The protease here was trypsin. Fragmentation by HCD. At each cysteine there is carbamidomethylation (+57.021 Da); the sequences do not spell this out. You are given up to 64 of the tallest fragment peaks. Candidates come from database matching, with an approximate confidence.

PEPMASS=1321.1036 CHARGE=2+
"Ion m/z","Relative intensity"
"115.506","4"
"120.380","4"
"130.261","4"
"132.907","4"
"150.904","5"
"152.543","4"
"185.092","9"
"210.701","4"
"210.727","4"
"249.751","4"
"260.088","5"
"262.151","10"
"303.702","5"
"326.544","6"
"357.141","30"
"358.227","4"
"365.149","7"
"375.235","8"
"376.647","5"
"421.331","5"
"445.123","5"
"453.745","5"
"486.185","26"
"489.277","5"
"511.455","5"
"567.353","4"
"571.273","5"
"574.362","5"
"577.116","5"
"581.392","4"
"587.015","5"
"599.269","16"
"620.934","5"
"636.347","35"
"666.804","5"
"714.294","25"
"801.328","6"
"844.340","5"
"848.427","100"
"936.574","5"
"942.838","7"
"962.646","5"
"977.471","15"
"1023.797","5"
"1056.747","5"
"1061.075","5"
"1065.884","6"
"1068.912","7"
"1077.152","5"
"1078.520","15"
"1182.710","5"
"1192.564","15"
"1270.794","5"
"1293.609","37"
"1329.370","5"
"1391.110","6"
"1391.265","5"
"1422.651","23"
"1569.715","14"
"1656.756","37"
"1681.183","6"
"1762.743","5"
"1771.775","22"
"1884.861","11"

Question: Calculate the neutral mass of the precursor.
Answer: The calculation (m/z − 1.00728) × 2 returns 2640.193 Da.

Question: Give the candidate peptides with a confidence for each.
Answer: TGIPSGDELDSFETNTEPDFNISR - 99%

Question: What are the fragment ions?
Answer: 185.092 int(PS) | 260.088 int(SGD) | 262.151 y2 | 357.141 int(PSGD) | 375.235 y3 | 486.185 int(PSGDE) | 489.277 y4 | 599.269 int(PSGDEL) | 636.347 y5 | 848.427 y7 | 977.471 y8 | 1078.520 y9 | 1192.564 y10 | 1293.609 y11 | 1422.651 y12 | 1569.715 y13 | 1656.756 y14 | 1771.775 y15 | 1884.861 y16

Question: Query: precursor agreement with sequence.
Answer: Referenced to the computed m/z of 1321.0986, the error is +3.8 ppm.

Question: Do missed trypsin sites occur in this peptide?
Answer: The peptide contains none.

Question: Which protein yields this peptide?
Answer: Rho guanine nucleotide exchange factor 28 (ARHGEF28, Q8N1W1), residues 509 to 532.